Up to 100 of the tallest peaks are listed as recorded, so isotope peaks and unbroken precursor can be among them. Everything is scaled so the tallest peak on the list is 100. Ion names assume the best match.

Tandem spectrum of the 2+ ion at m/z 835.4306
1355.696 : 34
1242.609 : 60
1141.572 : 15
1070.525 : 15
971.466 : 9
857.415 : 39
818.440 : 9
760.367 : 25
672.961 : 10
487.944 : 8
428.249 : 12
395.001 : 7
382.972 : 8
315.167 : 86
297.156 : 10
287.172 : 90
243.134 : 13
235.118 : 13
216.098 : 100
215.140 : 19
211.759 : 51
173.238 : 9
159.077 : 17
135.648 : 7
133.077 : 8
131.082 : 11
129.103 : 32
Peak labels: 216.098 b3, 287.172 a4, 315.167 b4, 1242.609 y12, 857.415 y8, 1355.696 y13, 760.367 y7, 215.140 internal-IT, 159.077 b2, 1070.525 y10, 1141.572 y11, 235.118 internal-PH, 428.249 b5, 131.082 a2, 297.156 b4-H2O, 971.466 y9
Interpretation: SAGVITAVNPHLGYEAA
Posterior probability: 99%
Modified residues: none
Molecular formula: C74H116N20O24
Calculated mass: 1668.8471 Da
Explained intensity: 77%
Bond coverage: 9 of 16
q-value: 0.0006
Protein match: Aspartate ammonia-lyase (ansB, P26899)
Residues: 408-424
Protein's organism: Bacillus subtilis
Observed mass: 1668.847 Da
Specificity: one end was not made by the enzyme
Residues whose order the peaks leave open: S1-A2, H11-A17

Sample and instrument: The sample was sourced from Bacillus subtilis subsp. subtilis str. 168. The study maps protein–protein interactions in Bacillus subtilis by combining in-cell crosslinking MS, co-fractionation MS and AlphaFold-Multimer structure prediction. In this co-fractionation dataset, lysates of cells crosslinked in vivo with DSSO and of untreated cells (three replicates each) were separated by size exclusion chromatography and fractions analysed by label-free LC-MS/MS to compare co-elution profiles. Sample details: strain: 168. The digest was prepared with trypsin. Data were collected on Q Exactive.